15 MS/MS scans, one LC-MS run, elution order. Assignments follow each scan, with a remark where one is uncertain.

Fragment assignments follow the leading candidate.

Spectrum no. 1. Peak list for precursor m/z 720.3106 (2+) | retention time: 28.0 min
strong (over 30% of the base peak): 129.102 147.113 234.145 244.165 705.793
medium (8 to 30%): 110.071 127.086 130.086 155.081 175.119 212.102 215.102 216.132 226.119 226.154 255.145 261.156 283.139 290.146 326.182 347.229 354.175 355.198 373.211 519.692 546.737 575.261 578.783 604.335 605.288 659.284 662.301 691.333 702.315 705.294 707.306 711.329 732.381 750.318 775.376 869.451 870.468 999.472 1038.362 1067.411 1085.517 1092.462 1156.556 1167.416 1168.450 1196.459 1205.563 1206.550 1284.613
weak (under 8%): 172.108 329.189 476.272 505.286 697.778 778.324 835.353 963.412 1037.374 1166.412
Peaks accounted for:
147.113	y(1) +K
244.165	y(2) +P
373.211	y(3) +E
575.261	y(5) +SD
662.301	y(6) +S
775.376	y(7) +L
999.472	y(9) +SH
778.324	b(6)
1067.411	b(9) +SSD
1196.459	b(10) +E
129.102	y(1)-H2O
130.086	y(1)-NH3
226.154	y(2)-H2O
355.198	y(3)-H2O
110.071	Imm-H
Matches:
1) [Carbamidomethyl]-MHDSHLSSDEPK	45%
2) MH[Carbamidomethyl]DSHLSSDEPK	20%
3) M[Carbamidomethyl]HDSHLSSDEPK	5%

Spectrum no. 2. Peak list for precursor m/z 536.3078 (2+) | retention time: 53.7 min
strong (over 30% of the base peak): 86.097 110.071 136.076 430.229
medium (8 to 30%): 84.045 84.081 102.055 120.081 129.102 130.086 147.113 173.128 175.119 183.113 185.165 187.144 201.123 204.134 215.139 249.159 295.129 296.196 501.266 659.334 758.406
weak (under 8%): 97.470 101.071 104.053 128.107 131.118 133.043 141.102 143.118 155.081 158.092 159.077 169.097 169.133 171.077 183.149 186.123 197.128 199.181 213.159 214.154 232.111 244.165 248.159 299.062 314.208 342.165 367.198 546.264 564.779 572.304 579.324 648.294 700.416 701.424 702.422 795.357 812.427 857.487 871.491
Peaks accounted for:
147.113	y(1) +K
430.229	y(3) +PE[Carbamidomethyl]
501.266	y(4) +A
572.304	y(5) +A
659.334	y(6) +S
758.406	y(7) +V
871.491	y(8) +L
201.123	b(2) +VT
314.208	b(3) +L
129.102	y(1)-H2O
130.086	y(1)-NH3
183.113	b(2)-H2O
296.196	b(3)-H2O
173.128	a(2)
141.102	internal AP-CO
159.077	internal SA
169.097	internal AP
185.165	internal LV-CO
187.144	internal TL-CO
197.128	internal TL-H2O
213.159	internal LV
215.139	internal TL
84.081	Imm-K-NH3
86.097	Imm-L/I
Matches:
1) VTLVSAAPE[Carbamidomethyl]K	70%

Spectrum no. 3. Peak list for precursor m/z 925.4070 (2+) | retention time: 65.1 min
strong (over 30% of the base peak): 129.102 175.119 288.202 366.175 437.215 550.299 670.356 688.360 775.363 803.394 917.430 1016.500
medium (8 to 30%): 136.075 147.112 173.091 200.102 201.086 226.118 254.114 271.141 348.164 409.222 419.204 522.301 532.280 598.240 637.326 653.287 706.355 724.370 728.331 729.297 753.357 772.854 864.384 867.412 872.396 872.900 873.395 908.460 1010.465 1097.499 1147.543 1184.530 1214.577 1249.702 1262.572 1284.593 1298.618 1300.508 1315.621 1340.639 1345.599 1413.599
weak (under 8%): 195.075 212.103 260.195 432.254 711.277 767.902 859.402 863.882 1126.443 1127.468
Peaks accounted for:
147.112	y(1) +K
260.195	y(2) +I
775.363	y(6)
1126.443	y(9) +PSS[Phospho]
1300.508	y(11) +SS
1413.599	y(12) +L
366.175	b(3) +LDH
437.215	b(4) +A
550.299	b(5) +L
637.326	b(6) +S
724.370	b(7) +S
908.460	b(9) +PS
129.102	y(1)-H2O
598.240	y(10)-H2O++
1315.621	y(12)-H3PO4
348.164	b(3)-H2O
419.204	b(4)-H2O
532.280	b(5)-H2O
706.355	b(7)-H2O
803.394	b(8)-H2O
522.301	a(5)
Matches:
1) LDHALSSPSS[Phospho]PC[Carbamidomethyl]EEIK	80%
2) LDHALSSPS[Phospho]SPC[Carbamidomethyl]EEIK	15%
From protein: Phytanoyl-CoA hydroxylase-interacting protein-like (Phyhipl, Q8BGT8)

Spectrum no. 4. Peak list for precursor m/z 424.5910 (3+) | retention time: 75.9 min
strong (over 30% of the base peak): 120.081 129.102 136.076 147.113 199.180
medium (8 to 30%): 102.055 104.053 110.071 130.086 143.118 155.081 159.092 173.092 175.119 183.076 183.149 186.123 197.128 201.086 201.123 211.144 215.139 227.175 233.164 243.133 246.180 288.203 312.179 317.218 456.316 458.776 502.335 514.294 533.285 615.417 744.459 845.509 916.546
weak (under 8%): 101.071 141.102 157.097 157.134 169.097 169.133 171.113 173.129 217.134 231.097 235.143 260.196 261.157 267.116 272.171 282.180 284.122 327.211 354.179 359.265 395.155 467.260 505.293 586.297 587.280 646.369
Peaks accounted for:
147.113	y(1) +K
260.196	y(2) +I
317.218	y(3) +G
502.335	y(4) +K[Carbamidomethyl]
615.417	y(5) +L
744.459	y(6) +E
845.509	y(7) +T
916.546	y(8) +A
458.776	y(8)++
227.175	b(2) +LL
129.102	y(1)-H2O
130.086	y(1)-NH3
514.294	y(9)-H2O++
199.180	a(2)
102.055	Imm-E
Matches:
1) LLEATELK[Carbamidomethyl]GIK	90%
Formula: C57H102N14O18
Bonds covered: 9 of 10
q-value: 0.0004
From protein: Spectrin alpha chain, non-erythrocytic 1 (Sptan1, P16546)
Stretches of unproven order: none

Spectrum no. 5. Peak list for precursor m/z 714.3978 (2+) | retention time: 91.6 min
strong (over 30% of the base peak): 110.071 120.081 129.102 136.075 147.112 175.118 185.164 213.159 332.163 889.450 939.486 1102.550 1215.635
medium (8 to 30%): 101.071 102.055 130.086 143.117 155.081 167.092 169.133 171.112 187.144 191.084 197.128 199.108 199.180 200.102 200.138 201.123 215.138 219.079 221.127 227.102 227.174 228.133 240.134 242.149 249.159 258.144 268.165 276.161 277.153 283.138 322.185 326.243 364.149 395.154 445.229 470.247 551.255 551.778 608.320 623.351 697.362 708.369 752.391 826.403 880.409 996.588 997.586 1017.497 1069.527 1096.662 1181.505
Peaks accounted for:
147.112	y(1) +K
697.362	y(5)
826.403	y(6) +E
939.486	y(7) +L
470.247	y(7)++
1102.550	y(8) +Y
551.778	y(8)++
1215.635	y(9) +L
608.320	y(9)++
213.159	b(2) +LV
326.243	b(3) +L
129.102	y(1)-H2O
130.086	y(1)-NH3
258.144	y(2)-H2O
185.164	a(2)
200.138	internal NL-CO
228.133	internal NL
249.159	internal LY-CO
277.153	internal LY
551.255	internal LEH[Carbamidomethyl]N
102.055	Imm-E
110.071	Imm-H
136.075	Imm-Y
Matches:
1) LVLYLEH[Carbamidomethyl]NLEK	70%

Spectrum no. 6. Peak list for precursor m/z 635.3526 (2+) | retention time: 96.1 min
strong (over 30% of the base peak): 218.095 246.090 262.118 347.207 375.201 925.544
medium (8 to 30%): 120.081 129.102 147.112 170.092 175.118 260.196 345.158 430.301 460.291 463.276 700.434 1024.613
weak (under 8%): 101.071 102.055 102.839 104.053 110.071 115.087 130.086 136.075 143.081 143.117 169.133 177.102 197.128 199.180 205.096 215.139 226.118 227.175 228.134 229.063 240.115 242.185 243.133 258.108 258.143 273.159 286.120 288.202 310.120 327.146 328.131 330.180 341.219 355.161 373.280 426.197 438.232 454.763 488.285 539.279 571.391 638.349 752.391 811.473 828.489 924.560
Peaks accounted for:
175.118	y(1) +R
288.202	y(2) +I
571.391	y(5) +ALV
700.434	y(6) +Q[Deamidated]
828.489	y(7) +Q
925.544	y(8) +P
463.276	y(8)++
1024.613	y(9) +V
246.090	b(2) +NM
345.158	b(3) +V
454.763	y(8)-NH3++
229.063	b(2)-NH3
327.146	b(3)-H2O
328.131	b(3)-NH3
218.095	a(2)
169.133	internal VP-CO
197.128	internal VP
226.118	internal PQ
258.108	internal QQ[Deamidated]
355.161	internal PQQ[Deamidated]
426.197	internal PQQ[Deamidated]A
539.279	internal PQQ[Deamidated]AL
638.349	internal PQQ[Deamidated]ALV
101.071	Imm-Q
104.053	Imm-M
Matches:
1) NMVPQQ[Deamidated]ALVIR	98%
Formula: C55H96N16O16S
Bonds covered: 7 of 10
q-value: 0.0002
Stretches of unproven order: N1-M2, A7-V9

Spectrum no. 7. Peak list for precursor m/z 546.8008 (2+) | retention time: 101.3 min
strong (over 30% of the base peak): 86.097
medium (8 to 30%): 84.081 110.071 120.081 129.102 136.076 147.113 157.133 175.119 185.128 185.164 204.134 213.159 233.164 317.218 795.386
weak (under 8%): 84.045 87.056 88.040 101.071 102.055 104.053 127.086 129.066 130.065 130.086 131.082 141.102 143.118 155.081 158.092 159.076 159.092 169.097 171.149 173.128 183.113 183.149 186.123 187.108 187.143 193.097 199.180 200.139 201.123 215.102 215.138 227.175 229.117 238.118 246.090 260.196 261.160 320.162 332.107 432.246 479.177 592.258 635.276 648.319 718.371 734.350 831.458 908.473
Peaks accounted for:
204.134	y(1) +K[Carbamidomethyl]
317.218	y(2) +I
432.246	y(3) +D
648.319	y(5) +TD
795.386	y(6) +F
908.473	y(7) +I
185.128	b(2) +LA
186.123	y(1)-H2O
187.108	y(1)-NH3
157.133	a(2)
201.123	internal DI-CO
229.117	internal DI
233.164	internal IF-CO
261.160	internal IF
332.107	internal TDD
479.177	internal FTDD
86.097	Imm-L/I
88.040	Imm-D
120.081	Imm-F
Matches:
1) LAIFTDDIK[Carbamidomethyl]	50%
2) LAIFTDD[Carbamidomethyl]IK	15%

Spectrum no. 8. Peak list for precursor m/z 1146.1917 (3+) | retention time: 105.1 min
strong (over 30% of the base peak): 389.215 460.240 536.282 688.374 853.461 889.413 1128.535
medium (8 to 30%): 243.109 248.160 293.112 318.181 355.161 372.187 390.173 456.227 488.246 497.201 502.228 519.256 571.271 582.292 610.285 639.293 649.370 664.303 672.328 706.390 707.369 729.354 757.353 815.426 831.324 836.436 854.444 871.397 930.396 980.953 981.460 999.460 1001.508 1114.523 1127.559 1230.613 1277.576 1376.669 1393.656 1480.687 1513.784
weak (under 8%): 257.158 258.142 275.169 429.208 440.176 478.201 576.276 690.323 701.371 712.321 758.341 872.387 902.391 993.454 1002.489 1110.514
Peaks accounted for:
248.160	y(2) +TK
460.240	y(4) +PD
701.371	y(6) +LQ
815.426	y(7) +N
1001.508	y(8) +W
1230.613	y(10) +TQ
1393.656	y(11) +Y
1480.687	y(12) +S
664.303	b(6)
889.413	b(8) +PQ
1114.523	b(10) +PQ
1277.576	b(11) +Y
639.293	b(11)++
1376.669	b(12) +V
871.397	b(15)++ +SYN[Deamidated]
571.271	y(5)-NH3
872.387	b(8)-NH3
478.201	internal PDHQ
488.246	internal PQYV
Matches:
1) VSPDHQPQPQYVSYN[Deamidated]QSSYTQWNLQPDTK	65%
2) VSPDHQPQPQYVSYNQ[Deamidated]SSYTQWNLQPDTK	25%
3) VSPDHQPQPQYVSYNQSSYTQWNLQPDTK isolated at M+1	5%
From protein: Neural cell adhesion molecule L1 (L1cam, P11627)

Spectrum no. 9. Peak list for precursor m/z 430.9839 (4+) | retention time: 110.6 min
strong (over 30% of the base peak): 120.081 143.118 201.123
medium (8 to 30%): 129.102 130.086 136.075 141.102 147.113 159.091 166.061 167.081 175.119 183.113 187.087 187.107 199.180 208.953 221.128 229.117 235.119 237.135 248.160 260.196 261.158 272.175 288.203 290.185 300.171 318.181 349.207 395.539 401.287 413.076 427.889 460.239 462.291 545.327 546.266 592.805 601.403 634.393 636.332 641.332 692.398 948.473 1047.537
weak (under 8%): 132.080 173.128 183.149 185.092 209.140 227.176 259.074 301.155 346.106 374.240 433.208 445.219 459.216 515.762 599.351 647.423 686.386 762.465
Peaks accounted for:
147.113	y(1) +K
248.160	y(2) +T
349.207	y(3) +T
462.291	y(4) +L
599.351	y(5) +H
686.386	y(6) +S
948.473	y(8) +N[Deamidated]F
1047.537	y(9) +V
592.805	y(10)++ +H
395.539	y(10)+++
641.332	y(11)++ +P
427.889	y(11)+++
460.239	y(12)+++ +P
229.117	b(2) +DL
129.102	y(1)-H2O
130.086	y(1)-NH3
515.762	y(9)-NH3++
201.123	a(2)
546.266	internal PPHVN[Deamidated]
120.081	Imm-F
Matches:
1) DLIPPHVN[Deamidated]FSHLTTK isolated at M+1	90%
Formula: C79H122N20O23
Bonds covered: 12 of 14
From protein: Sodium-dependent neutral amino acid transporter SLC6A17 (Slc6a17, Q8BJI1)
Stretches of unproven order: D1-L2, N8-F9

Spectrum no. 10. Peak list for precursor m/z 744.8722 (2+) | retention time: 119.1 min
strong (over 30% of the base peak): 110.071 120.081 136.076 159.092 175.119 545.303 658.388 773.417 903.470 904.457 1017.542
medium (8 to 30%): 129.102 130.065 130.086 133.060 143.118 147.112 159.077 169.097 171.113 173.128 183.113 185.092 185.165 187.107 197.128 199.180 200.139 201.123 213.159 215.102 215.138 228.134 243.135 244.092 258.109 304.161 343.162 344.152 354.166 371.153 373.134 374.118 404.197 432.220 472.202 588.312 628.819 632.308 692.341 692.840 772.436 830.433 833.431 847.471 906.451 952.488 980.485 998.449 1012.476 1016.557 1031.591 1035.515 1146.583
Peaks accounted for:
175.119	y(1) +R
304.161	y(2) +E
432.220	y(3) +Q
545.303	y(4) +I
658.388	y(5) +I
773.417	y(6) +N[Deamidated]
904.457	y(7) +M
1017.542	y(8) +I
1146.583	y(9) +E
215.102	b(2) +VD
343.162	b(3) +Q
472.202	b(4) +E
628.819	y(10)-H2O++
187.107	a(2)
373.134	internal DQE
Matches:
1) VDQEIMN[Deamidated]IIQER	99%
Formula: C62H105N17O23S
Bonds covered: 10 of 11
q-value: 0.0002
From protein: NADH dehydrogenase [ubiquinone] 1 beta subcomplex subunit 10 (Ndufb10, Q9DCS9)
Stretches of unproven order: V1-D2

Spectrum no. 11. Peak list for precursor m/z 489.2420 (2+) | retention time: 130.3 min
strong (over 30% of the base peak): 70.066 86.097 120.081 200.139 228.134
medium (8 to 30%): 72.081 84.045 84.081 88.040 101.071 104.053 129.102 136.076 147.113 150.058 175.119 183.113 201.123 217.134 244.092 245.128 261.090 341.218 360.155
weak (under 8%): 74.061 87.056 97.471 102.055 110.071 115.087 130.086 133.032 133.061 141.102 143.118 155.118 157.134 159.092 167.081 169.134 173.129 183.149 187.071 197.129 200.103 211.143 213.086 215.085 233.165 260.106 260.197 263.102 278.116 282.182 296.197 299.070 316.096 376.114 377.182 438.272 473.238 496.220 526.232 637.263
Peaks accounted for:
150.058	y(1) +M
278.116	y(2) +Q
637.263	y(5) +PFD
228.134	b(2) +NI
341.218	b(3) +I
438.272	b(4) +P
260.106	y(2)-H2O
261.090	y(2)-NH3
376.114	y(3)-NH3
87.056	a(1)
200.139	a(2)
183.149	internal IP-CO
211.143	internal IP
217.134	internal PF-CO
244.092	internal DQ
245.128	internal PF
263.102	internal FD
360.155	internal PFD
473.238	internal IPFD
70.066	Imm-P
84.045	Imm-Q-NH3
86.097	Imm-L/I
88.040	Imm-D
101.071	Imm-Q
104.053	Imm-M
120.081	Imm-F
Matches:
1) NIIPFDQM	95%
Formula: C44H68N10O13S
Bonds covered: 5 of 7
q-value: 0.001
From protein: ATP synthase peripheral stalk subunit d, mitochondrial (Atp5pd, Q9DCX2)
Stretches of unproven order: N1-I2, F5-D6

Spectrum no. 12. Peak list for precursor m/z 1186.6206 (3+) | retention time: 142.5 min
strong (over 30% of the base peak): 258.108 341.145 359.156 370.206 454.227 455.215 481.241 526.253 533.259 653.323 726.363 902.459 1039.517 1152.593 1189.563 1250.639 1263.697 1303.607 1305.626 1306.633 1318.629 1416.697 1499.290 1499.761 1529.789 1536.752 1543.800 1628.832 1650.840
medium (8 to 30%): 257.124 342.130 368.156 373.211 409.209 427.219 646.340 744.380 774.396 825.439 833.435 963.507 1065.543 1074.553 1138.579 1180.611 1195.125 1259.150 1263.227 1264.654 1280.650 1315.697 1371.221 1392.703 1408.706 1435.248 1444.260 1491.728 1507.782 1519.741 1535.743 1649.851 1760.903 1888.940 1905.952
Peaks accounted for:
533.259	y(4)
646.340	y(5) +L
774.396	y(6) +Q
902.459	y(7) +Q
1039.517	y(8) +H
1152.593	y(9) +L
1280.650	y(10) +Q
1408.706	y(11) +Q
1536.752	y(12) +Q
1649.851	y(13) +L
825.439	y(13)++
1905.952	y(15) +QQ
1138.579	y(18)++ +EQI
1195.125	y(19)++ +L
1259.150	y(20)++ +Q
1315.697	y(21)++ +L
1507.782	y(24)++ +QQQ
258.108	b(2) +QE
359.156	b(3) +T
1519.741	y(12)-NH3
1760.903	y(14)-NH3
1888.940	y(15)-NH3
1065.543	y(17)-NH3++
1250.639	y(20)-NH3++
1371.221	y(22)-NH3++
1435.248	y(23)-NH3++
1499.290	y(24)-NH3++
341.145	b(3)-H2O
342.130	b(3)-NH3
454.227	b(4)-H2O
455.215	b(4)-NH3
526.253	b(5)-NH3
653.323	b(6)-H2O
1264.654	b(11)-NH3
1392.703	b(12)-H2O
1180.611	prec-NH3+++
257.124	internal QQ
370.206	internal QQL
Matches:
1) QETLAQQQLQLEQIQQLQQQLHQQLEEQK isolated at M+1	85%
Formula: C151H250N46O53
Bonds covered: 18 of 28
From protein: Protein piccolo (Pclo, Q9QYX7)
Stretches of unproven order: Q1-E2, L4-A5, E12-I14, E26-K29

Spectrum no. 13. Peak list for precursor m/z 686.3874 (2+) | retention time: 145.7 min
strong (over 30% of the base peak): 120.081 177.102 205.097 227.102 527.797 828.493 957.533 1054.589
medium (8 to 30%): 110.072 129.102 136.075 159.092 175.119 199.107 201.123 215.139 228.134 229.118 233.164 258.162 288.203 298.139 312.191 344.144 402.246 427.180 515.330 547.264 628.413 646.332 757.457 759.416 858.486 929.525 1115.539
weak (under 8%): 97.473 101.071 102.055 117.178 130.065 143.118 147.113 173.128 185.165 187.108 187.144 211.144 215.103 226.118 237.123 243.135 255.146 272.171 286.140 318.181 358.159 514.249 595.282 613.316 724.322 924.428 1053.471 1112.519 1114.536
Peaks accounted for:
175.119	y(1) +R
288.203	y(2) +L
402.246	y(3) +N
515.330	y(4) +L
628.413	y(5) +L
757.457	y(6) +E
828.493	y(7) +A
957.533	y(8) +E
1054.589	y(9) +P
527.797	y(9)++
205.097	b(2) +GF
318.181	b(3) +L
177.102	a(2)
199.107	internal PE-CO
211.144	internal LP
215.139	internal EL-CO
227.102	internal PE
228.134	internal LN
243.135	internal EL
298.139	internal PEA
427.180	internal PEAE
102.055	Imm-E
120.081	Imm-F
Matches:
1) GFLPEAELLNLR	99%
Formula: C63H102N16O18
Bonds covered: 10 of 11
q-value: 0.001
From protein: Transketolase (Tkt, P40142)
Stretches of unproven order: G1-F2

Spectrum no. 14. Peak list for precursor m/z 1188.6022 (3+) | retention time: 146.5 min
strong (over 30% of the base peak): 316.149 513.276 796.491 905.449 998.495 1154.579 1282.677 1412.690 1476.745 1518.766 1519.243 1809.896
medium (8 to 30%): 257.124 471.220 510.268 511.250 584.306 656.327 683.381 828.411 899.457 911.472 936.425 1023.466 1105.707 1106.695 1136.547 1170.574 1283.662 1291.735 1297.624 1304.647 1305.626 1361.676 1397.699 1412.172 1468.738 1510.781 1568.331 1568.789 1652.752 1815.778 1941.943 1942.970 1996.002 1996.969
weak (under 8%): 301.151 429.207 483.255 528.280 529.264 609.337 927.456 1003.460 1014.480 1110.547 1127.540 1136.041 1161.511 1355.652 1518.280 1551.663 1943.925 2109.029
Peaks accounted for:
513.276	y(5)
683.381	y(7) +GL
899.457	y(9) +SE
529.264	y(11)++ +SA
1154.579	y(12) +P
1282.677	y(13) +K
1397.699	y(14) +D
1510.781	y(15) +L
1809.896	y(18) +PSD
905.449	y(18)++
1996.002	y(19) +W
998.495	y(19)++
2109.029	y(20) +L
1304.647	y(24)++
1412.690	y(26)++ +TD
1518.766	y(28)++ +VL
301.151	b(4)
429.207	b(5) +Q
528.280	b(6) +V
1568.789	b(15)
1110.547	y(21)-NH3++
510.268	b(6)-H2O
511.250	b(6)-NH3
609.337	b(7)-H2O
257.124	internal GAQ
316.149	internal SDL
656.327	internal PSDLDK
Matches:
1) TAGAQVVLTDQ[Deamidated]ELQLWPSDLDKPSASEGLPPGSR	40%
2) TAGAQVVLTDQELQ[Deamidated]LWPSDLDKPSASEGLPPGSR	25%
3) TAGAQVVLTDQELQLWPSDLDKPSASEGLPPGSR isolated at M+1	20%
From protein: 2',3'-cyclic-nucleotide 3'-phosphodiesterase (Cnp, P16330)

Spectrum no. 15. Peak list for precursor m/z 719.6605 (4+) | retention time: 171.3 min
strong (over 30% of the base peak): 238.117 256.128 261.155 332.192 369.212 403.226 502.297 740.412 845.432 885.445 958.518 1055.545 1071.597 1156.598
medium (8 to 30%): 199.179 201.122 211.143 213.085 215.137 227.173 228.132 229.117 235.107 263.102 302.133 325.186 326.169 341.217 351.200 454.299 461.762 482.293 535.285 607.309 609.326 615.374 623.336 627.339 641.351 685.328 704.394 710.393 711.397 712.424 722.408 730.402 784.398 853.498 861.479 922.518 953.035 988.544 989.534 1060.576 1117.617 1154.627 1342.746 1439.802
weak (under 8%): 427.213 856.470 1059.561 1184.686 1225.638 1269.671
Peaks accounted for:
261.155	y(3) +GGK
332.192	y(4) +A
403.226	y(5) +A
502.297	y(6) +V
615.374	y(7) +I
730.402	y(8) +D
845.432	y(9) +D
958.518	y(10) +L
1071.597	y(11) +L
1184.686	y(12) +L
1342.746	y(14) +GT
1439.802	y(15) +P
1117.617	y(23)++
211.143	b(2) +LP
326.169	b(3) +D
641.351	b(6) +LTT
740.412	b(7) +V
853.498	b(8) +I
1154.627	b(11) +SVD
1225.638	b(12) +A
711.397	y(15)-H2O++
623.336	b(6)-H2O
722.408	b(7)-H2O
922.518	b(9)-H2O
712.424	a(7)
199.179	internal LL-CO
201.122	internal TV
213.085	internal PD
215.137	internal LT
227.173	internal LL
229.117	internal DL
238.117	internal PGT-H2O
256.128	internal PGT
302.133	internal SVD
369.212	internal LPGT
427.213	internal PDLT
482.293	internal PGTLL
Matches:
1) LPDLTTVISVDAPLPGTLLLDDIVAAGGK isolated at M+1	99%
Formula: C130H220N30O42
Bonds covered: 19 of 28
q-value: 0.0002
From protein: Medium-chain acyl-CoA ligase ACSF2, mitochondrial (Acsf2, Q8VCW8)
Stretches of unproven order: L1-P2, L4-T6, S9-D11, P13-L14, G16-T17, G27-K29

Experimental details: Origin (species): Mus musculus. The sample: genotype: wild type. The digestion used trypsin. MS instrument: Q Exactive Plus | fragmentation: HCD.